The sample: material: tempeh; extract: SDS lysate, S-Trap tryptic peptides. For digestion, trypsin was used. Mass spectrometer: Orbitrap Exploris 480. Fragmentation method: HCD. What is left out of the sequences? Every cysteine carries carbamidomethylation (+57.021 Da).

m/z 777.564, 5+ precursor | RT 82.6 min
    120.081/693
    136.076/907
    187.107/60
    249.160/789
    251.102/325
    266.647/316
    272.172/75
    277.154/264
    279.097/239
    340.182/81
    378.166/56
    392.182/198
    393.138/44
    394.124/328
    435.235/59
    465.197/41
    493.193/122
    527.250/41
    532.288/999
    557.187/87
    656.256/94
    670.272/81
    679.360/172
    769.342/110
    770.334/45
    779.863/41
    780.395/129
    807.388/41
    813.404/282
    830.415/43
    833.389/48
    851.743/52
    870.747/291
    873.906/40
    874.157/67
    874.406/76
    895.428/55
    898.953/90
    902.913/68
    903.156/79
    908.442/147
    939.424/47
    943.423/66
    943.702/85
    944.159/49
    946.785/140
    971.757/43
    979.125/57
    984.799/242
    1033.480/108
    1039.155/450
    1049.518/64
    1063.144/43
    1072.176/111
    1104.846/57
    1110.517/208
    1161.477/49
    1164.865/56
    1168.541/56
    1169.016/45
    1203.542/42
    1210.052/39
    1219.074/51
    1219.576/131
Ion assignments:
m/z 120.081: F immonium
m/z 136.076: Y immonium
m/z 249.160: a2
m/z 251.102: YD-CO internal
m/z 266.647: y4++
m/z 272.172: y2
m/z 277.154: b2
m/z 279.097: YD internal
m/z 340.182: y5++
m/z 378.166: YDV internal
m/z 392.182: b3
m/z 393.138: YND internal
m/z 394.124: DYD internal
m/z 435.235: y3
m/z 493.193: DYDV internal
m/z 532.288: y4
m/z 557.187: YDYD internal
m/z 670.272: b5
m/z 679.360: y5
m/z 769.342: b6
m/z 780.395: y6
m/z 813.404: y22+++
m/z 851.743: y23+++
m/z 870.747: y24+++
m/z 895.428: y7
m/z 898.953: y16++
m/z 908.442: y25+++
m/z 946.785: y26+++
m/z 984.799: y27+++
m/z 1039.155: y28+++
m/z 1049.518: y19++
m/z 1072.176: y29+++
m/z 1110.517: y30+++
m/z 1161.477: b9
m/z 1164.865: y31+++
Best hit: IYDYDVYNDLGDPDKGEN[Deamidated]HARPVLGGNDTFPYPR
Probability correct: 60%
Other contenders: IYDYDVYNDLGDPDKGENHARPVLGGN[Deamidated]DTFPYPR 20%; IYDYDVYNDLGDPDKGENHARPVLGGNDTFPYPR via the M+1 peak 5%